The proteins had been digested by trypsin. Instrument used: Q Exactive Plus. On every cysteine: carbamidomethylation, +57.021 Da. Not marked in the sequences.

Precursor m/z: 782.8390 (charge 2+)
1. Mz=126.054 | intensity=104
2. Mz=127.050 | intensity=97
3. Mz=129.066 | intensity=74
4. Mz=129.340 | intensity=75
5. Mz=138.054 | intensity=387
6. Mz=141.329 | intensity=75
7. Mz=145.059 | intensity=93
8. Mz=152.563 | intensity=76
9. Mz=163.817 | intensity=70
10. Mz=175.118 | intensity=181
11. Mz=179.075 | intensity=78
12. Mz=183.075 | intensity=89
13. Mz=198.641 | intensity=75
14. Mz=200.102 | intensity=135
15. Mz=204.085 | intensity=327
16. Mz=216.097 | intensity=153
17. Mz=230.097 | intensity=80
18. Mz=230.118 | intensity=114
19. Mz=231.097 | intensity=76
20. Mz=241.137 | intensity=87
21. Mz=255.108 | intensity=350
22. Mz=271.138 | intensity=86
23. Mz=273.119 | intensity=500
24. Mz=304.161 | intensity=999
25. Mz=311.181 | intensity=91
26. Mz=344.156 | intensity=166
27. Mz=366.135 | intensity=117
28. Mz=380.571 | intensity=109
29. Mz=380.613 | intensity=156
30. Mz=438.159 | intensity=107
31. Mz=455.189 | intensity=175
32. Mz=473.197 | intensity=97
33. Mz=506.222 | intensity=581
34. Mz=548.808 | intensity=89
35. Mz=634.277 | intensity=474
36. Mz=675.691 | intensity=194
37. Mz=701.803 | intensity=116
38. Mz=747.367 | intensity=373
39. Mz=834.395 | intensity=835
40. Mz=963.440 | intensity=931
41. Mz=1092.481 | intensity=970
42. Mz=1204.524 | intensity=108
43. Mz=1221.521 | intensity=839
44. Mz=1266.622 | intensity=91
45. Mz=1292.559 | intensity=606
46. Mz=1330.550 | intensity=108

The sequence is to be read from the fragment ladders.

The 2+ precursor at m/z 782.8390 corresponds to a neutral mass of 1563.663 Da.

In the y series, reading runs from the C-terminus and begins at water plus a proton (19.018):
y1 175.118: +156.100 = R
y2 304.161: +129.043 = E
y4 506.222: +202.061 = a gap, perhaps A + M, or D + S
y5 634.277: +128.055 = Q
y6 747.367: +113.090 = L/I
y7 834.395: +87.028 = S
y8 963.440: +129.045 = E
y9 1092.481: +129.041 = E
y10 1221.521: +129.040 = E
y11 1292.559: +71.038 = A
Delta mass, final y ion to intact peptide (MH+): 272.11 = a stretch that the mass alone does not identify

Starting from a proton (1.007), the b series reads from the N-terminus:
b2 145.059: +144.052 = a gap, perhaps G + S
b3 273.119: +128.060 = Q
b4 344.156: +71.037 = A
b5 473.197: +129.041 = E

Putting the steps together: <144.052>QAEEESLQ<202.061>ER. This is not a full sequence. L is written for L/I.

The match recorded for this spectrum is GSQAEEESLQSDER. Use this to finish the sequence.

GS weighs 144.053, for the gap of 144.052.
SD weighs 202.059, for the gap of 202.061.
The peptide's calculated mass is 1563.665 Da.

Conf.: 99%
Annotation:
* 127.05 = b2-H2O
* 145.06 = b2
* 175.12 = y1
* 200.10 = internal QA
* 216.10 = internal SQ
* 255.11 = b3-H2O
* 273.12 = b3
* 304.16 = y2
* 344.16 = b4
* 455.19 = b5-H2O
* 473.20 = b5
* 506.22 = y4
* 634.28 = y5
* 701.80 = y12-H2O^2
* 747.37 = y6
* 834.40 = y7
* 963.44 = y8
* 1092.48 = y9
* 1221.52 = y10
* 1292.56 = y11